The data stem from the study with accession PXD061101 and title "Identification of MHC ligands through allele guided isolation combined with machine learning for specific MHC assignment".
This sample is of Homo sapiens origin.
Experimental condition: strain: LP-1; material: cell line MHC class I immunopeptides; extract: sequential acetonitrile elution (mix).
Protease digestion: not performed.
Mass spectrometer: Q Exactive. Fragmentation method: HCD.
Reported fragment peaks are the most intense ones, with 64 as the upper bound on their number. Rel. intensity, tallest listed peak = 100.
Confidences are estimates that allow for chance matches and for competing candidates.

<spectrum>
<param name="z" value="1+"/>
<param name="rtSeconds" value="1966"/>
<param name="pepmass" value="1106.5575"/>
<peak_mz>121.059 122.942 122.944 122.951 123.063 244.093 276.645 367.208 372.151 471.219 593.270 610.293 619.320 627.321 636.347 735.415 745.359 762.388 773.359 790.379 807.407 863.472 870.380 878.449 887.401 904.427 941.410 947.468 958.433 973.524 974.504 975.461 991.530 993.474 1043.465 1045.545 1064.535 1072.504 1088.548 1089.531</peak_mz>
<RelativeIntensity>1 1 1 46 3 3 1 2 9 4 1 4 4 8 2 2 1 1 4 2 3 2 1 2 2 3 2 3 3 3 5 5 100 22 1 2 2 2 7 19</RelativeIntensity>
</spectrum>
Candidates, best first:
#1 DQQVRYNAL (secure)
Calculated monoisotopic mass: 1105.5516 Da; Matched intensity: 66%; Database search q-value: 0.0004; Observed mass: 1105.550 Da; Order not shown by the fragments: none
Identified fragments:
244.093 b2
372.151 b3
471.219 b4
610.293 b5-NH3
619.320 y5-NH3
627.321 b5
636.347 y5
735.415 y6
762.388 a6
773.359 b6-NH3
790.379 b6
863.472 y7
887.401 b7-NH3
904.427 b7
947.468 a8
958.433 b8-NH3
974.504 y8-NH3
975.461 b8
991.530 y8
1088.548 precursor-H2O
1089.531 precursor-NH3